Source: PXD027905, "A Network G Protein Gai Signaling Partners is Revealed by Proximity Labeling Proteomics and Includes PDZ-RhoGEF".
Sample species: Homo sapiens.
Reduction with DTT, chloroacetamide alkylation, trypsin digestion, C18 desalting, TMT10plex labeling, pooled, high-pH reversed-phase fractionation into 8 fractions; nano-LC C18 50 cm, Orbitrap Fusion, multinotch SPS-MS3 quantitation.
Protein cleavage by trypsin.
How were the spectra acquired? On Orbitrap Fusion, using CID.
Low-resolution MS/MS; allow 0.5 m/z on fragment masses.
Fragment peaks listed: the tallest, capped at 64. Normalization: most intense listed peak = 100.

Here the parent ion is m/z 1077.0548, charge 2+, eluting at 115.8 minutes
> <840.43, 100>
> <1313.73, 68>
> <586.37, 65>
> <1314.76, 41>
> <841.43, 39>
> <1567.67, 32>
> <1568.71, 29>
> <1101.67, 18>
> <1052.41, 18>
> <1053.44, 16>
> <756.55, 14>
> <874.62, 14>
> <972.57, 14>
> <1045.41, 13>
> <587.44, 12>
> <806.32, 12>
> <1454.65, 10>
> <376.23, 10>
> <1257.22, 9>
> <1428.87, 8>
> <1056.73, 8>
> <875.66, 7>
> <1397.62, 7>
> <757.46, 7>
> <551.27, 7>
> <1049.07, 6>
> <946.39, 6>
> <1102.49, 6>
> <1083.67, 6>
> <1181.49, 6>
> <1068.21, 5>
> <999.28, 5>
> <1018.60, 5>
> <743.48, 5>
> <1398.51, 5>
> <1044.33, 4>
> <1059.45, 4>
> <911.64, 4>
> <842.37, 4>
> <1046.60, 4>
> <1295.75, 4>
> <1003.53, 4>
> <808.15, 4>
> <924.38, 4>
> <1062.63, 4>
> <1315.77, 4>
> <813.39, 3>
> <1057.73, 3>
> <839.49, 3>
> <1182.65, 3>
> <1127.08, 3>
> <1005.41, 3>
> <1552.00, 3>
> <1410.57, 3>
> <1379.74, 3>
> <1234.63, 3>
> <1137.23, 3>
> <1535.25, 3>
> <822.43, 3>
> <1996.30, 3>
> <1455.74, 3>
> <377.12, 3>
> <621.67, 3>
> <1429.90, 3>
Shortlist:
1) [+229.1629]-SSFSSDPDESEGIPLK[+229.1629] 0.99
PTMs: a TMT 6/10/11-plex tag on the N-terminus and a TMT 6/10/11-plex tag on K16; Elemental formula: C88[13C]8H151N19[15N]2O34; Theoretical neutral mass: 2152.0941 Da; Precursor mass error: +0.4 ppm; Matched intensity: 75%; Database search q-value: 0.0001; From protein: Isoform Short of Proliferation marker protein Ki-67 (MKI67, P46013-2)
Ions assigned: y3 586.37 | y5 756.55 | y7 972.57 | y8 1101.67 | y10 1313.73 | y11 1428.87 | b3 551.27 | b6 840.43 | b8 1052.41 | b9 1181.49 | b11 1397.62 | b12 1454.65 | b13 1567.67 | y8-H2O 1083.67 | y10-H2O 1295.75 | b6-H2O 822.43 | b11-H2O 1379.74 | a2 or y1 376.23 | precursor-H2O++ 1068.21 | y3 isotope 587.44 | y5 isotope 757.46 | b6 isotope 841.43 | y8 isotope 1102.49 | b9 isotope 1182.65 | y10 isotope 1314.76 | b11 isotope 1398.51 | y11 isotope 1429.90 | b12 isotope 1455.74 | b13 isotope 1568.71